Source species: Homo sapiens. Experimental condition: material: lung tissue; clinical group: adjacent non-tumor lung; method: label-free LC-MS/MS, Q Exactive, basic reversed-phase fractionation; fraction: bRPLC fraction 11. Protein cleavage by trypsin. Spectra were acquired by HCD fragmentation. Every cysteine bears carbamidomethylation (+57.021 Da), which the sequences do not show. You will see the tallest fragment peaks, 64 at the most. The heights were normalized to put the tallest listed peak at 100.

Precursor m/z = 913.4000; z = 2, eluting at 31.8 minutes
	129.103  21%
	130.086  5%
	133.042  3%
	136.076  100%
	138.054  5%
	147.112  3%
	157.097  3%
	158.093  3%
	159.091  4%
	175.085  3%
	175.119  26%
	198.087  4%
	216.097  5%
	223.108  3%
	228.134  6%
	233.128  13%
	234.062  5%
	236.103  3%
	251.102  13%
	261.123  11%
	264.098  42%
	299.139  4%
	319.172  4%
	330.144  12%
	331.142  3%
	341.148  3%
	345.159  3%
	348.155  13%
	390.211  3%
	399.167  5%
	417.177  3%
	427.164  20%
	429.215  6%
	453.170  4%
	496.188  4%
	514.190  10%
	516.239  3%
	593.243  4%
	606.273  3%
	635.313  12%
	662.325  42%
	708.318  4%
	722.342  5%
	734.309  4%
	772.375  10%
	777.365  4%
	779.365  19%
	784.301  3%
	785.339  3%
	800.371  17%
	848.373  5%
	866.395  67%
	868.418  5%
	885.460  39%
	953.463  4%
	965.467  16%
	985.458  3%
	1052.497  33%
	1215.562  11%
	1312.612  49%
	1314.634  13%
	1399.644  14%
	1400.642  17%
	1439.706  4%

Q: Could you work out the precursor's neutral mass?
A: The value is 1824.785 Da, the product of (m/z − 1.00728) and 2.

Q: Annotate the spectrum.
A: y1 at 175.119, y3 at 319.172, y4 at 390.211, y7 at 635.313, y8 at 722.342, y9 at 779.365, y10 at 866.395, y11 at 965.467, y12 at 1052.497, y13 at 1215.562, y14 at 1312.612, y15 at 1399.644, b2 at 264.098, b3 at 427.164, b4 at 514.190, y1-NH3 at 158.093, b4-H2O at 496.188, a2 at 236.103, a3 at 399.167, AGS-H2O internal at 198.087, AGS internal at 216.097, YS-CO internal at 223.108, PY-CO internal at 233.128, YS internal at 251.102, PY internal at 261.123, YSP-H2O internal at 330.144, YSP internal at 348.155, immonium Y at 136.076, y15 isotope at 1400.642

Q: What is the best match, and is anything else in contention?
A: [Carbamyl]-GYYSPYSVSGSGSTAGSR
Match confidence: confident, 99%
Lower-ranked matches: none

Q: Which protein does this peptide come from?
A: Plectin (PLEC, Q15149), residues 4610 to 4627.